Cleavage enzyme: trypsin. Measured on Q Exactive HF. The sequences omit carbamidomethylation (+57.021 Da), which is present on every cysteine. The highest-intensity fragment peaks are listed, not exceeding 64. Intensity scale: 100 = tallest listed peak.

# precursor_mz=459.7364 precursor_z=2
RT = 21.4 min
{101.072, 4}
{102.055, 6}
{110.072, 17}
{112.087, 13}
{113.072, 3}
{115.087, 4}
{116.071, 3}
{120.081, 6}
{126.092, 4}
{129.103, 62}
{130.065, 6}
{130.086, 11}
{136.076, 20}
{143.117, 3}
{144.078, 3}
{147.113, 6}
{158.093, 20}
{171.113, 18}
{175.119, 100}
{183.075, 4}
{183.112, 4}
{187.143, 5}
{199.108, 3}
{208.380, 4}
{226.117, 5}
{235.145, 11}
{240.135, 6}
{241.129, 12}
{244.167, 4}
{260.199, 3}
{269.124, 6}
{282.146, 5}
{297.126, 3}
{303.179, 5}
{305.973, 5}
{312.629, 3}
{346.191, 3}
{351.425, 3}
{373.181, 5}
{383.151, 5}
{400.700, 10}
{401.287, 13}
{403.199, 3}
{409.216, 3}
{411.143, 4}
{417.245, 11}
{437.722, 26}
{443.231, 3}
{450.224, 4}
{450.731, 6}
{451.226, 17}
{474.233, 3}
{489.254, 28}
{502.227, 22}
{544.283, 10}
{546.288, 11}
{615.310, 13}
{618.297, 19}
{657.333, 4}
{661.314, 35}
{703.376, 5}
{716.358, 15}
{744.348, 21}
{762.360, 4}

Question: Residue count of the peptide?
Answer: The peptide has 7 residues.

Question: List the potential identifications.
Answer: TRDELER
How sure: near certain, 99%

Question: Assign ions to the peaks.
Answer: 175.119 = y(1); 661.314 = y(5); 502.227 = b(4); 744.348 = b(6); 158.093 = y(1)-NH3; 451.226 = prec-NH3(2+); 716.358 = a(6); 112.087 = imm(R-NH3); 615.310 = b(5); 241.129 = b(2)-NH3; 546.288 = y(4); 417.245 = y(3); 400.700 = y(6)-NH3(2+); 102.055 = imm(E); 450.731 = prec-H2O(2+); 373.181 = b(3); 474.233 = a(4); 409.216 = y(6)(2+)

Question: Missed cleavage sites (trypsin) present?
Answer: missed=1; after R2.

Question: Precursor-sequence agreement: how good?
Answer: The theoretical m/z is 459.7356, which gives an error of +1.7 ppm.

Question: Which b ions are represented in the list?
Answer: b3, b4, b5 and b6.